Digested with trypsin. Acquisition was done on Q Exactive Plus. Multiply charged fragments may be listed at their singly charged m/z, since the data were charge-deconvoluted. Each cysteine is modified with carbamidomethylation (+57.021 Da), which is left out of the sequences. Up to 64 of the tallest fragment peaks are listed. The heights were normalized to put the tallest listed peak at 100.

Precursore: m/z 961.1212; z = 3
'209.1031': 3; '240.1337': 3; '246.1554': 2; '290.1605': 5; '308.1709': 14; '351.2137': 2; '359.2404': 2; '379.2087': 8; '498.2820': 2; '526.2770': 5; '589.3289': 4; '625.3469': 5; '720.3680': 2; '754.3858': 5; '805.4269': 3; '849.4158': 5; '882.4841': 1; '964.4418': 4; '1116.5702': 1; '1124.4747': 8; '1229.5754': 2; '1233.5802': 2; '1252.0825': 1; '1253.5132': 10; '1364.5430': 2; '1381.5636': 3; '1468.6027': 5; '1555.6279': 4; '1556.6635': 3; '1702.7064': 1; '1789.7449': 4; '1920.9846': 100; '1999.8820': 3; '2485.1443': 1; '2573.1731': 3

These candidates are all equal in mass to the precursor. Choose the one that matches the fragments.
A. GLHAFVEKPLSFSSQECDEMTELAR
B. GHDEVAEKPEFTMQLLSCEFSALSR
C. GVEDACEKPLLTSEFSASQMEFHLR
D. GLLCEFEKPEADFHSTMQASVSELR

Option A: GLHAFVEKPLSFSSQECDEMTELAR. Matching the b and y ions to the spectrum gives 21 for A, 0 for B, 0 for C and 0 for D.

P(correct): 0.99
Assigned peaks: 308.1709 [b3], 1253.5132 [y10], 379.2087 [b4], 1124.4747 [y9], 1468.6027 [y12], 526.2770 [b5], 290.1605 [b3-18], 849.4158 [y7], 754.3858 [b7], 625.3469 [b6], 1789.7449 [y15], 1555.6279 [y13], 964.4418 [y8], 589.3289 [y5], 1381.5636 [y11], 1999.8820 [y17], 209.1031 [int. HA], 359.2404 [y3], 720.3680 [y6], 246.1554 [y2], 498.2820 [a5], 1364.5430 [y11-17], 351.2137 [a4], 1252.0825 [y21^2+], 882.4841 [b8], 2485.1443 [y21-18], 1702.7064 [y14]